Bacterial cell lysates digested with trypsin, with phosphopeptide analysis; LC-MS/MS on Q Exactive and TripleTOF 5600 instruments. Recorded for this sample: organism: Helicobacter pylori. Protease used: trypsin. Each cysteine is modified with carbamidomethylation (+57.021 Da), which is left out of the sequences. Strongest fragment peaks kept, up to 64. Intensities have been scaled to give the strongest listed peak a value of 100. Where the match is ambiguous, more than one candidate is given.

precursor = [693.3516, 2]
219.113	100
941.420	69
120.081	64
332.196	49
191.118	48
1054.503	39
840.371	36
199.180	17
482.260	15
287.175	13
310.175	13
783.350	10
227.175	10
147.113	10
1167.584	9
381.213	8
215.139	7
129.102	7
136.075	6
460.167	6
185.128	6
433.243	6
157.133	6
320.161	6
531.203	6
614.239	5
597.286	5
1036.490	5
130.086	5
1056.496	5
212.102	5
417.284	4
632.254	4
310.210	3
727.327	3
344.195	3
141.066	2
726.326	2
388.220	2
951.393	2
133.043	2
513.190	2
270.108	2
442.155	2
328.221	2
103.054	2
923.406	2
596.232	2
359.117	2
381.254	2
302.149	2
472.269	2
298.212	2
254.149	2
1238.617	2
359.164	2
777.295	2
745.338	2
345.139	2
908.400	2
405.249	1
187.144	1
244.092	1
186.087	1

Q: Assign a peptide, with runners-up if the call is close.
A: FAILTGGEDTAYK
Probability correct: 99%

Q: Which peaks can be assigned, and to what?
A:
120.081 imm F
129.102 y1-H2O
130.086 y1-NH3
136.075 imm Y
147.113 y1
157.133 internal-AI-CO
185.128 internal-AI
187.144 internal-LT-CO
191.118 a2
199.180 internal-IL-CO
215.139 internal-LT
219.113 b2
227.175 internal-IL
244.092 internal-GGE
298.212 internal-AIL
310.175 y2
310.210 internal-ILT-H2O
328.221 internal-ILT
332.196 b3
345.139 internal-TGGE
359.117 internal-GGED
381.213 y3
482.260 y4
597.286 y5
726.326 y6
783.350 y7
840.371 y8
923.406 y9-H2O
941.420 y9
1036.490 y10-H2O
1054.503 y10
1167.584 y11
1238.617 y12